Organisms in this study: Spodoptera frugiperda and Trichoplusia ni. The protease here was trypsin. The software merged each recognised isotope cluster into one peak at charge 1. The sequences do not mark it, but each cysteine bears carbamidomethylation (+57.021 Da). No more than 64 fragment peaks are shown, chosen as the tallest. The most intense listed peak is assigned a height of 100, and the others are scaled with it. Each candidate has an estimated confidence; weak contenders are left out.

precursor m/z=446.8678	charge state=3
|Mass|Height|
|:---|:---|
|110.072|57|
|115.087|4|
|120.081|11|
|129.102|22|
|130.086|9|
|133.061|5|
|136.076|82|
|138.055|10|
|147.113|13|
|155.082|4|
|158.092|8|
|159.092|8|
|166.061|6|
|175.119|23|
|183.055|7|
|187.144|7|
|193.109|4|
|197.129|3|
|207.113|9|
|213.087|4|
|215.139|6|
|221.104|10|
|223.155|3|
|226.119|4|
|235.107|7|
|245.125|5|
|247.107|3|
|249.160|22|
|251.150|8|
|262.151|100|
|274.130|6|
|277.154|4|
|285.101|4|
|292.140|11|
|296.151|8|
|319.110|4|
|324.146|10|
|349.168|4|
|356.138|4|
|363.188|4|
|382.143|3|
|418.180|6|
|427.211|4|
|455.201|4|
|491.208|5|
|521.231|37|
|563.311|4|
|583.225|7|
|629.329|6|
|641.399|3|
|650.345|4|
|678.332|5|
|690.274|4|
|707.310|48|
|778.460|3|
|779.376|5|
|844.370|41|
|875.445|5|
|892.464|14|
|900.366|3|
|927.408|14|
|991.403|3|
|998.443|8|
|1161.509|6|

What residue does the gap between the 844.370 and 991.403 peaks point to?
The spacing comes out at 147.033. That corresponds to methionine (M) with oxidation, residue mass 147.035.

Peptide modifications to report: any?
Yes, specifically oxidation on M4.

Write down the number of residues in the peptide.
Number of residues: 11.

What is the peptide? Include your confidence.
1. IYAM[Oxidation]HWGSDSR | very strong, 99%

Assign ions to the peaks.
110.072: immonium H, 136.076: immonium Y, 158.092: y1-17, 159.092: immonium W, 175.119: y1, 207.113: int. YA-28, 235.107: int. YA, 245.125: y2-17, 249.160: a2, 262.151: y2, 277.154: b2, 285.101: int. M[Oxidation]H, 296.151: int. HW-28, 324.146: int. HW, 356.138: int. AM[Oxidation]H, 382.143: int. YAM[Oxidation], 521.231: y5, 707.310: y6, 844.370: y7, 927.408: y8-64, 991.403: y8, 998.443: y9-64, 1161.509: y10-64

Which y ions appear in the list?
y1, y2, y5, y6, y7 and y8.

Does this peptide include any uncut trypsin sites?
It has none.

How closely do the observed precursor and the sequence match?
Calculated m/z: 446.8680; error: -0.5 ppm.

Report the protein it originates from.
Guanine nucleotide-binding protein subunit beta-1 (LOC118281899, A0A2H1WJ95, Spodoptera frugiperda), residues 61 to 71; the same sequence is also encoded elsewhere (other genes: 1).